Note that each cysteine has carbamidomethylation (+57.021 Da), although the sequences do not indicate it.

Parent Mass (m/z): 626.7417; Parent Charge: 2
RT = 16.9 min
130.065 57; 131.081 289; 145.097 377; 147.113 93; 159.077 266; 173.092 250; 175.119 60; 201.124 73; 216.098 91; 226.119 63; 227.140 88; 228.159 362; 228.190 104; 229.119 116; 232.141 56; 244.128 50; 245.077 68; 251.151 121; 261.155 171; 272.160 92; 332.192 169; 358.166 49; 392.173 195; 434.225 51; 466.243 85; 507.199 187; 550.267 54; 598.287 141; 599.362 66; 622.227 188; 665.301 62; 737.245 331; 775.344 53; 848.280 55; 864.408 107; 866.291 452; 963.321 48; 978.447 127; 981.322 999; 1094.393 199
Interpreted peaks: 175.119 y1, 232.141 y2, 392.173 y3, 507.199 y4, 622.227 y5, 737.245 y6, 866.291 y7, 981.322 y8, 1094.393 y9, 159.077 b2, 272.160 b3, 848.280 y7-H2O, 963.321 y8-H2O, 131.081 a2, 201.124 internal LD-CO, 229.119 internal LD, 245.077 internal DE
Possible peptides: {"SALDEDDDCGR": "confident, 99%"}
Chemical formula: C46H73N15O24S
Calculated mass: 1251.4674 Da
Error: +1.2 ppm
Intensity explained: 57%
Bond coverage: 9 of 10
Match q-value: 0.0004
Order not shown by the fragments: S1-A2

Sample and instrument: Sample source (organism): Equus caballus. Protein cleavage by trypsin. Setup: Q Exactive HF, HCD.